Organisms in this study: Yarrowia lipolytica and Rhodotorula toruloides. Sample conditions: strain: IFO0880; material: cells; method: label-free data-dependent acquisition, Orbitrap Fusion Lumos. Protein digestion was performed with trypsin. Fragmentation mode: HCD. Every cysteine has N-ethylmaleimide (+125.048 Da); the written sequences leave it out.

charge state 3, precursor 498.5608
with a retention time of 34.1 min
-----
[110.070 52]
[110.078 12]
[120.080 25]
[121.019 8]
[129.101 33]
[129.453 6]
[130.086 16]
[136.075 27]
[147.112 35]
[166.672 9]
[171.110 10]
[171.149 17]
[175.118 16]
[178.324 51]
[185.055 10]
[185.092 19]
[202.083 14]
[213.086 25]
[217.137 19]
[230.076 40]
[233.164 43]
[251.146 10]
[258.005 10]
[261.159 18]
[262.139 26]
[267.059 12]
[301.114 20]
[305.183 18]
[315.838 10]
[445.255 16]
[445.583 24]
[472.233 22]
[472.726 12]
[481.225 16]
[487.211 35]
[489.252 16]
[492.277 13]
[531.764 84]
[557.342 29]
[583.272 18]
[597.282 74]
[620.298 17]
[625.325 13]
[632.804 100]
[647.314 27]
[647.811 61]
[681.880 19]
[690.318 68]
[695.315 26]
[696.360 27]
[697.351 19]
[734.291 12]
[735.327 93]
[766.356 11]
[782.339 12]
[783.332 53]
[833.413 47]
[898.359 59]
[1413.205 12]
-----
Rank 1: NDAMTQHLYDSAK 0.99
PTMs: none
Theoretical neutral mass: 1492.6616 Da
Intensity explained: 43%
Bond coverage: 9 of 12
Observed mass: 1492.661 Da
Order not fixed by the main ion series: T5-Q6, Y9-D10, S11-A12
Ions assigned: 110.07 (immonium H), 129.10 (y1-H2O), 130.09 (y1-NH3), 136.08 (immonium Y), 147.11 (y1), 202.08 (a2), 230.08 (b2), 301.11 (b3), 305.18 (y3), 472.23 (y8-H2O++), 472.73 (y8-NH3++), 531.76 (y9++), 583.27 (y5), 597.28 (y10++), 632.80 (y11++), 690.32 (y12++), 696.36 (y6), 833.41 (y7)